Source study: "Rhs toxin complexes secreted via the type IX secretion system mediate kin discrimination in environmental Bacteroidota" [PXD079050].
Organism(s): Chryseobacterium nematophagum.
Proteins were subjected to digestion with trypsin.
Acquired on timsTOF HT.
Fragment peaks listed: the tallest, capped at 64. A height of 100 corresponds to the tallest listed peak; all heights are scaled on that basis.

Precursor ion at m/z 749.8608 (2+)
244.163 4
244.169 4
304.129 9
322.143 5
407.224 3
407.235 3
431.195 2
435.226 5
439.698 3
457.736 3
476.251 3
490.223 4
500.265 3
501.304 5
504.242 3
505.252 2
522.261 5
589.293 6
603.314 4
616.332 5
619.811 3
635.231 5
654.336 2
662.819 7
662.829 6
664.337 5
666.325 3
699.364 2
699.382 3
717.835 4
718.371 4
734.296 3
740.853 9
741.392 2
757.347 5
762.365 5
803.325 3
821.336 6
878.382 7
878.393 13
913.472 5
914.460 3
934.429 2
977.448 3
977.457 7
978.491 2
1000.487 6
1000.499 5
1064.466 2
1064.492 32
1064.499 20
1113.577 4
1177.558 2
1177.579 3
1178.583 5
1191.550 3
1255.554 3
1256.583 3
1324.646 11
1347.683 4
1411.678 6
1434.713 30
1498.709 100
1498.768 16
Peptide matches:
- SSFLSVDM[Oxidation]DKEPK	0.99
Mods: oxidation on M8
Formula: C64H103N15O24S
Monoisotopic mass: 1497.7021 Da
Precursor error: +3.3 ppm
Share of listed intensity explained: 59%
Bond coverage: 9 of 12
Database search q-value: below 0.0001
Annotated peaks:
y2: 244.163
b3-H2O: 304.129
b3: 322.143
b4: 435.226
y7²⁺: 439.698
y4: 501.304
b5-H2O: 504.242
b5: 522.261
y10²⁺: 589.293
b6-H2O: 603.314
y5: 616.332
y11²⁺: 662.829
y6-CH4SO: 699.364
prec-H2O²⁺: 740.853
y7: 878.393
y8: 977.457
y9-CH4SO: 1000.499
y9: 1064.492
y10-CH4SO: 1113.577
y10: 1177.579
y10 M+1: 1178.583
b11-CH4SO: 1191.550
b11: 1255.554
y11: 1324.646
y12-CH4SO: 1347.683
y12: 1411.678
prec: 1498.709